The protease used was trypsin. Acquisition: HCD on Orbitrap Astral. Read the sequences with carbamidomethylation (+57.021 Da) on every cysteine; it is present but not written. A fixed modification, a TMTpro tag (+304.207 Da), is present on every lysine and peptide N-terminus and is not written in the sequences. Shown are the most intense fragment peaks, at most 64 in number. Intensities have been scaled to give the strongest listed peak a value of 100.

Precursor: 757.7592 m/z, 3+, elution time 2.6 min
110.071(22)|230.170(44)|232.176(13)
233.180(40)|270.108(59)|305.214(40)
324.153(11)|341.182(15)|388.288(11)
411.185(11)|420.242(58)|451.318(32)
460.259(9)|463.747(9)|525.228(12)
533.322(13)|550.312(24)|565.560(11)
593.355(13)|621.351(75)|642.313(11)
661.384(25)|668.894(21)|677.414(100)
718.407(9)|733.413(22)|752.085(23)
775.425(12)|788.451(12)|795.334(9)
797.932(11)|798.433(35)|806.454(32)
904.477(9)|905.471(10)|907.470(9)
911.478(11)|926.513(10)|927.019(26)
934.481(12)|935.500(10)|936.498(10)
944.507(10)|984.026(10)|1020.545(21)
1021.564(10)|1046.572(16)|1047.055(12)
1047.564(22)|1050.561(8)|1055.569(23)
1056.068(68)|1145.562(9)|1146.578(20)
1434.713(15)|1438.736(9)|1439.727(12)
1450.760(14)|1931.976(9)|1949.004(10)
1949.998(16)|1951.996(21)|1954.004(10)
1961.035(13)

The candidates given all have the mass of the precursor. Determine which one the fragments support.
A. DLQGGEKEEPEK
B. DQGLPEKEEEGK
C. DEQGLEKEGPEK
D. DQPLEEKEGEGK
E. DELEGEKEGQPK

A, i.e. DLQGGEKEEPEK.

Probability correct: 0.99
Peak annotations: 677.414: y3+ | 420.242: b1+ | 305.214: whole tag | 451.318: y1+ | 806.454: y4+ | 661.384: b3+ | 752.085: parent-NH3+++ | 733.413: b8++ | 668.894: b7++ | 533.322: b2+ | 775.425: b5+ | 788.451: y4-H2O+ | 797.932: b9++ | 936.498: y5+ isotope | 926.513: y11++ | 935.500: y5+ | 718.407: b4+ | 904.477: b6+